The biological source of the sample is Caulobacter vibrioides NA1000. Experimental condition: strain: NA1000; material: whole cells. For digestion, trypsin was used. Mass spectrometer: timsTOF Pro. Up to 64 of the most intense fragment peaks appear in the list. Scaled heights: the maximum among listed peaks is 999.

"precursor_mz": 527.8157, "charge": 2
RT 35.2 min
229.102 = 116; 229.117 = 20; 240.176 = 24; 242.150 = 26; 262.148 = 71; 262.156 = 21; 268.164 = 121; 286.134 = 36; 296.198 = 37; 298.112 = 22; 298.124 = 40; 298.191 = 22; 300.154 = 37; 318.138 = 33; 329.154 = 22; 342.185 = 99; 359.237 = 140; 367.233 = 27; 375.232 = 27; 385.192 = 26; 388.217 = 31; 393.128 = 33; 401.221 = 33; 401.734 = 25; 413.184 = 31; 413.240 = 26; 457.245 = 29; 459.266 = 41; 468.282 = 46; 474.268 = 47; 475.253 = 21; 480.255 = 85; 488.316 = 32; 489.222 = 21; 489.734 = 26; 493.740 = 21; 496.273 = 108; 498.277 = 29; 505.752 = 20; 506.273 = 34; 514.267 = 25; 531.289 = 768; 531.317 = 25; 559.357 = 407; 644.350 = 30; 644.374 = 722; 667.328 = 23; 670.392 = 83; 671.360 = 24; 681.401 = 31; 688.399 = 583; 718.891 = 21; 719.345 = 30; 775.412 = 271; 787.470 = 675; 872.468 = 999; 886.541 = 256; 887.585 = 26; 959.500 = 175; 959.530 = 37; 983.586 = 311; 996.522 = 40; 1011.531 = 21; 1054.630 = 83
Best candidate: APVVEAIISR - 99%
Modifications: none; Chemical formula: C47H83N13O14; Theoretical neutral mass: 1053.6182 Da; Precursor mass error: -1.3 ppm; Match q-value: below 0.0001; Source protein: Cell development regulator SpmY (spmY, A0A0H3C7R4); Organism: Caulobacter vibrioides; Measured neutral mass: 1053.617 Da; Order taken from the database: S9-R10
Marked peaks: 787.470 = y7, 688.399 = y6, 559.357 = y5, 983.586 = y9, 886.541 = y8, 268.164 = b3, 496.273 = b5, 670.392 = y6-H2O, 262.148 = y2, 468.282 = a5, 300.154 = internal-VEA, 296.198 = internal-PVV, 488.316 = y4, 367.233 = b4, 375.232 = y3, 413.240 = internal-VEAI, 671.360 = y6-NH3